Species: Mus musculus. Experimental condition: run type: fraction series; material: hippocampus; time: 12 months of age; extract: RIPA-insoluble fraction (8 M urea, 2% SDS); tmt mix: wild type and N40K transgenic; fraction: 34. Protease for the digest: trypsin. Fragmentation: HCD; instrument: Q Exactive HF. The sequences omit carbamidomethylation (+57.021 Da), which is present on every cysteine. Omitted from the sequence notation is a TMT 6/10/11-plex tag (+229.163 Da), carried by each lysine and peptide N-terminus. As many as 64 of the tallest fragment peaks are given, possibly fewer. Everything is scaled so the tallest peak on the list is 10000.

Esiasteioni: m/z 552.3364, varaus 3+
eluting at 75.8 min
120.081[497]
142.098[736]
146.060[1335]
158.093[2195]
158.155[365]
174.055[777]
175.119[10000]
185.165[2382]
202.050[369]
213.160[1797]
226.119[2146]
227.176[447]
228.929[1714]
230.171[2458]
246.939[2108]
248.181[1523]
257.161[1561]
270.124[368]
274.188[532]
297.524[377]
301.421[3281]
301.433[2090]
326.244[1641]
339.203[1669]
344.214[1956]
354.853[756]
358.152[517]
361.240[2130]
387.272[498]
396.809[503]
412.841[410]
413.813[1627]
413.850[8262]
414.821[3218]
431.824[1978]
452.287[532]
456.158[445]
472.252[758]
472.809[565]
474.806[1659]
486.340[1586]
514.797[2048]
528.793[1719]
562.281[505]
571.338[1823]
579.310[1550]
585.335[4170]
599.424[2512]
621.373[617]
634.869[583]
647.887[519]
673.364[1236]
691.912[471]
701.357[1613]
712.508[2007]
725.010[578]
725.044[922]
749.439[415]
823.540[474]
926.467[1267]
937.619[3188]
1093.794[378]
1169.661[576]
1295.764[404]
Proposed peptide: NW[Dioxidation]RPQLLVLVR
Match confidence: 90%
Precursor mass error: -0.5 ppm
Cleavages seen: 9 of 10
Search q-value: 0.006
From protein: Solute carrier family 12 member 5 (Slc12a5, Q91V14)
Residues: 692-702
Measured neutral mass: 1653.987 Da
Order not fixed by the main ion series: P4-Q5
Peak labels: 158.09 (y1-NH3) | 175.12 (y1) | 230.17 (intact tag) | 257.16 (y2-NH3) | 274.19 (y2) | 326.24 (int. LLV) | 339.20 (int. PQL) | 344.21 (b1) | 387.27 (y3) | 452.29 (int. PQLL) | 472.25 (b5^2) | 486.34 (y4) | 528.79 (b6^2) | 562.28 (b2) | 585.34 (b7^2) | 599.42 (y5) | 634.87 (b8^2) | 647.89 (y10-NH3^2) | 701.36 (b3-NH3) | 712.51 (y6) | 823.54 (y7-NH3) | 926.47 (b5-NH3) | 937.62 (y8) | 1169.66 (b7)